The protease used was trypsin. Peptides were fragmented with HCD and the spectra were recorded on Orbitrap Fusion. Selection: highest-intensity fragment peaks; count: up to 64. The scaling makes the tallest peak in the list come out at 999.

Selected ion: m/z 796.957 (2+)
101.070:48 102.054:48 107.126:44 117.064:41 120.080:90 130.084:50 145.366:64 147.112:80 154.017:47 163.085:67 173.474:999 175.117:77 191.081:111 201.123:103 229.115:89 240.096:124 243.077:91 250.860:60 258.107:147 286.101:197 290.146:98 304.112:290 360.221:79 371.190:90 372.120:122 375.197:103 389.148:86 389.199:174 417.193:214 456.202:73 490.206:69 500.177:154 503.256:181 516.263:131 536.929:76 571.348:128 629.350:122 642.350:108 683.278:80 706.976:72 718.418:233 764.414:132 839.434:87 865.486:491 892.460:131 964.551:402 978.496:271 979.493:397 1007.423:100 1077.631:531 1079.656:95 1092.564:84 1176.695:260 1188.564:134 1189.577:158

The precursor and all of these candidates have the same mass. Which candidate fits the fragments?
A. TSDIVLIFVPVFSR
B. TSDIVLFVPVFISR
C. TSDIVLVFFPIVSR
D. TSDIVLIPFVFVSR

Pick C, TSDIVLVFFPIVSR.

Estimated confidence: very strong
Assignments:
y1+ +R 175.12
y5+ 571.35
y6+ +F 718.42
y7+ +F 865.49
y8+ +V 964.55
y9+ +L 1077.63
y10+ +V 1176.70
b3+ +TSD 304.11
b4+ +I 417.19
b5+ +V 516.26
b6+ +L 629.35
b3-H2O+ 286.10
a4+ 389.20
Imm-F 120.08